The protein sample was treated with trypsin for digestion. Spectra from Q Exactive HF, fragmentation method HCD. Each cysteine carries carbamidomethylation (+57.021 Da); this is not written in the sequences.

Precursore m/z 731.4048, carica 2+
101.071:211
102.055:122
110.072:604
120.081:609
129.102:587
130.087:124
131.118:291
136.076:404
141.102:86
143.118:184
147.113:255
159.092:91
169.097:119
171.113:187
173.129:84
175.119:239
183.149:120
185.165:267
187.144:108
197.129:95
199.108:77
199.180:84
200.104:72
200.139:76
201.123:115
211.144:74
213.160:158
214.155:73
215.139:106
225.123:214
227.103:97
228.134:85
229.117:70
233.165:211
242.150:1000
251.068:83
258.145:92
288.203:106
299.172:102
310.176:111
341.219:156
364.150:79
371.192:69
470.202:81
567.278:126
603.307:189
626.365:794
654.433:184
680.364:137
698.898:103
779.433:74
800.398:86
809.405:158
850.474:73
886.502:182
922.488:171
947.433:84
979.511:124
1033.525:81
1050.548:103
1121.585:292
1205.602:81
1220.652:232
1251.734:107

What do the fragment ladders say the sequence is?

Taking the precursor at m/z 731.4048 with its charge of 2+, we get a neutral mass of 1460.795 Da.

The y series is read from the C-terminus and starts from water plus a proton (19.018):
y1 147.113: +128.095 = K
y2 310.176: +163.063 = Y
y4 567.278: +257.102 = maybe A + W, or C(+57.02) + P, or E + Q; order not shown
y5 680.364: +113.086 = L/I
y6 809.405: +129.041 = E
y7 922.488: +113.083 = L/I
y8 1050.548: +128.060 = Q
y9 1121.585: +71.037 = A
y10 1220.652: +99.067 = V
From the final y ion to the whole peptide (MH+): 241.15 = maybe L/I + Q; order not shown

The b-ion series, read from the N-terminus, with a start of 1.007 (one proton):
b2 242.150: +241.143 = maybe L/I + Q; order not shown
b3 341.219: +99.069 = V

From these steps alone: <241.143>VAQLEL<257.102>YK. I and L are not distinguished.

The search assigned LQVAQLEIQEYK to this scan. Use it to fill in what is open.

241.143 = LQ (calculated 241.143)
257.102 = QE (calculated 257.101)
Total: 1460.787 Da calculated, 1460.795 Da from the precursor.

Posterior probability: 0.90
Assigned peaks: 101.071 = immonium Q, 102.055 = immonium E, 129.102 = y1-H2O, 130.087 = y1-NH3, 136.076 = immonium Y, 147.113 = y1, 214.155 = a2, 225.123 = b2-NH3, 242.150 = b2, 299.172 = internal-QVA, 310.176 = y2, 341.219 = b3, 371.192 = internal-QLE, 567.278 = y4, 680.364 = y5, 809.405 = y6, 922.488 = y7, 1033.525 = y8-NH3, 1050.548 = y8, 1121.585 = y9, 1220.652 = y10
Likely co-fragmented peptide: GLSPEEADLQYLK (2+), giving 171.113 = b2, 258.145 = b3, 779.433 = y6, 979.511 = y8, 1205.602 = y10